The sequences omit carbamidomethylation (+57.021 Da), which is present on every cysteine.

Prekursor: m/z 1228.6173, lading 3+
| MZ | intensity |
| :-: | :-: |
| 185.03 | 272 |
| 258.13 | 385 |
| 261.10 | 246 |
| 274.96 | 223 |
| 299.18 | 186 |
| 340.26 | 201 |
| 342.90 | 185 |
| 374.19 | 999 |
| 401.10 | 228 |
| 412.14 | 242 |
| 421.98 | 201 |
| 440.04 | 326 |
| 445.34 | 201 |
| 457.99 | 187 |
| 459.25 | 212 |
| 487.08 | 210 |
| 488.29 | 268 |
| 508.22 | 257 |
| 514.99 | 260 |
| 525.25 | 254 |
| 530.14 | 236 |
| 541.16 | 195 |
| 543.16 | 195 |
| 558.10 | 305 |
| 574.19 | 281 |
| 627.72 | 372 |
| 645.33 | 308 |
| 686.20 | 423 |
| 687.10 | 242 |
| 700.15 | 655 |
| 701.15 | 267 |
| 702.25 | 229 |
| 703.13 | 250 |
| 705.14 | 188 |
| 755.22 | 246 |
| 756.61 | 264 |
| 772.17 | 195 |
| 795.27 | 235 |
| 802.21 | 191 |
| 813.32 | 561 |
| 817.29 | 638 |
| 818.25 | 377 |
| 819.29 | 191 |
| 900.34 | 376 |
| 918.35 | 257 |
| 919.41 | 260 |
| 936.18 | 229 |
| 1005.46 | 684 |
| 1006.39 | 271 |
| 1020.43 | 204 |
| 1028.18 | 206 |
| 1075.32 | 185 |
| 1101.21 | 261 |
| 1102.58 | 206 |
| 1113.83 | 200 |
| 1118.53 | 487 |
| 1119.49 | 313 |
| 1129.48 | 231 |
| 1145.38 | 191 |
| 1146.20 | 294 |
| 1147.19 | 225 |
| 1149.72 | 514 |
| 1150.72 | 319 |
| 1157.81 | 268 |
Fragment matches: [(274.96, "y_2"), (374.19, "y_3"), (457.99, "b_5"), (543.16, "a_6"), (558.10, "y_5"), (645.33, "y_6"), (700.15, "b_7"), (701.15, "b_7 M+1"), (795.27, "b_8-H2O"), (813.32, "b_8"), (817.29, "y_8"), (818.25, "y_8 M+1"), (900.34, "b_9"), (918.35, "y_9"), (1005.46, "y_10"), (1006.39, "y_10 M+1"), (1118.53, "y_11"), (1119.49, "y_11 M+1"), (1145.38, "b_22(2+)")]
Proposed peptides:
#1 AAESVLEISPNINYTVSGESMPYLLSTDGSLAVQK (0.90)
Precursor mass error: +0.4 ppm | Intensity explained: 40% | Backbone bonds with an ion: 13 of 34 | Measured neutral mass: 3682.830 Da | Order taken from the database: A1-V5, L6-E7, P10-P22, Y23-L24, D28-G29, L31-A32, Q34-K35

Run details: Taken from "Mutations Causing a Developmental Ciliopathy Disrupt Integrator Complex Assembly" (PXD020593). The study's record names Drosophila melanogaster and Homo sapiens. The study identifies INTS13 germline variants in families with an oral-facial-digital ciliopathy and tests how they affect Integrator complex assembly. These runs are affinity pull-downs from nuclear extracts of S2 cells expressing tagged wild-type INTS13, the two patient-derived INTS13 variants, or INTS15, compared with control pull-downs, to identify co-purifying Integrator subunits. Sample details: strain: S2. For digestion, trypsin was used. The data come from Orbitrap Fusion. Fragment tolerance: 0.5 m/z.